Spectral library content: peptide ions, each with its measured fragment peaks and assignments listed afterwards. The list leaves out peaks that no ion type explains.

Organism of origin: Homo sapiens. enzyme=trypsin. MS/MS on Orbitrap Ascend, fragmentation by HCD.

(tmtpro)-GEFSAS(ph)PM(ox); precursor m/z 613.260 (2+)
120.081 = 7 F immonium
166.053 = 12 y1
199.107 = 12 y2-CH4SO
263.106 = 59 y2
305.214 = 3 whole tag
332.127 = 22 y3-H3PO4
362.236 = 7 b1
403.164 = 34 y4-H3PO4
463.283 = 6 a2
490.196 = 5 y5-H3PO4
491.278 = 47 b2
564.272 = 63 parent-H3PO4(2+)
610.352 = 23 a3
637.265 = 3 y6-H3PO4
638.347 = 85 b3
697.384 = 20 a4
707.368 = 19 b4-H2O
725.378 = 100 b4
768.420 = 6 a5
778.405 = 6 b5-H2O
796.415 = 17 b5
865.437 = 45 b6-H3PO4
Confidence: very strong, 99%

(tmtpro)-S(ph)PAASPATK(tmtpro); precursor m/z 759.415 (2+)
305.214 = 3 whole tag
451.319 = 6 y1
472.214 = 2 b1
542.325 = 3 b3-H3PO4
552.367 = 6 y2
613.364 = 4 b4-H3PO4
623.405 = 2 y3
640.302 = 3 b3
700.392 = 6 b5-H3PO4
702.451 = 2 y4-H2O
710.425 = 100 parent-H3PO4(2+)
711.338 = 3 b4
720.457 = 23 y4
750.409 = 2 parent-H2O(2+)
780.360 = 5 b5-H2O
807.488 = 13 y5
868.480 = 2 b7-H3PO4
878.524 = 6 y6
949.564 = 1 y7
969.529 = 1 b8-H3PO4
1028.606 = 2 y8-H2O
1046.615 = 21 y8
Confidence: very strong, 99%